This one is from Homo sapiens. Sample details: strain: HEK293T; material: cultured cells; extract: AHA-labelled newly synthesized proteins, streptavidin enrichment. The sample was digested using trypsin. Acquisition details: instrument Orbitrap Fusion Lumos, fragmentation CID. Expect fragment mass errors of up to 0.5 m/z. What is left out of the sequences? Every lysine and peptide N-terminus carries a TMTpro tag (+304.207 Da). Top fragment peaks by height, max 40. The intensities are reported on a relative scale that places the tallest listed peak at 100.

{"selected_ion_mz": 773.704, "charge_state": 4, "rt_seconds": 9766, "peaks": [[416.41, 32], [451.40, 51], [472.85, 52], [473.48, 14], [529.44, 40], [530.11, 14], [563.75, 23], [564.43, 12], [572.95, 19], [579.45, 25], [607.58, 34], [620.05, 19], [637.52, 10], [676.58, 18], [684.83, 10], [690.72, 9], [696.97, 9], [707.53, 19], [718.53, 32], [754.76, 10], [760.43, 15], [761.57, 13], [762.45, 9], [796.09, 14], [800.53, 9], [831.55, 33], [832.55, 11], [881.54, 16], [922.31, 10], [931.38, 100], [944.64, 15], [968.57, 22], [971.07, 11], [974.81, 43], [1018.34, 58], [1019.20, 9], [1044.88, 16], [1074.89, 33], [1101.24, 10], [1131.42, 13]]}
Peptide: ADLNIILSSPEQLELFLLAQQK - 90%
Formula: C129[13C]14H237N29[15N]4O41 | Monoisotopic mass: 3090.7826 Da | Share of listed intensity explained: 57% | Backbone bonds with an ion: 12 of 21 | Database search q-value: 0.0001 | Species: Homo sapiens | Neutral mass: 3090.787 Da | Order taken from the database: A1-N4, P10-L15, L18-A19
Fragment ions: y1 at 451.40 | b6^2 at 472.85 | y2 at 579.45 | y3 at 707.53 | b4 at 718.53 | b5 at 831.55 | b5 isotope at 832.55 | y13^2 at 931.38 | b6 at 944.64 | b15^2 at 971.07 | y14^2 at 974.81 | y15^2 at 1018.34 | b16^2 at 1044.88 | y16^2 at 1074.89 | b17^2 at 1101.24 | y17^2 at 1131.42